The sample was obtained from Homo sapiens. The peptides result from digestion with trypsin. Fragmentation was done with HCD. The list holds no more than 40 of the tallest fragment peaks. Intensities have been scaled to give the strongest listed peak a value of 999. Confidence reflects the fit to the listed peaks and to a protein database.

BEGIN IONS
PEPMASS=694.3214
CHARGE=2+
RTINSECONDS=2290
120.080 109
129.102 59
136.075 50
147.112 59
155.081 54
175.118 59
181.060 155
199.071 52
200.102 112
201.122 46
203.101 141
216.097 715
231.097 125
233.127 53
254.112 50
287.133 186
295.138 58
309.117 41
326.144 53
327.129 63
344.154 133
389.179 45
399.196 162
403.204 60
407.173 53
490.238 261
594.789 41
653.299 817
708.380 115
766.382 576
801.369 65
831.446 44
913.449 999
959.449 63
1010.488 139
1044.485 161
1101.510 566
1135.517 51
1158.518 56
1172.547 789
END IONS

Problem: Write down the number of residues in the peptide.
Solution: 12 residues in total.

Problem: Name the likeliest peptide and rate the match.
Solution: SQAGMFIYSNNR [near certain, 99%]

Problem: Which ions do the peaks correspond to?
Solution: 913.449 (y(7)), 653.299 (y(5)), 1172.547 (y(10)), 216.097 (b(2)), 766.382 (y(6)), 1101.510 (y(9)), 490.238 (y(4)), 287.133 (b(3)), 1044.485 (y(8)), 344.154 (b(4)), 200.102 (int QA), 120.080 (imm. F), 327.129 (b(4)-NH3), 403.204 (y(3)), 175.118 (y(1)), 407.173 (int AGMF), 326.144 (b(4)-H2O), 199.071 (b(2)-NH3), 136.075 (imm. Y)

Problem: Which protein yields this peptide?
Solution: MORC family CW-type zinc finger protein 1 (MORC1, Q86VD1), residues 364 to 375.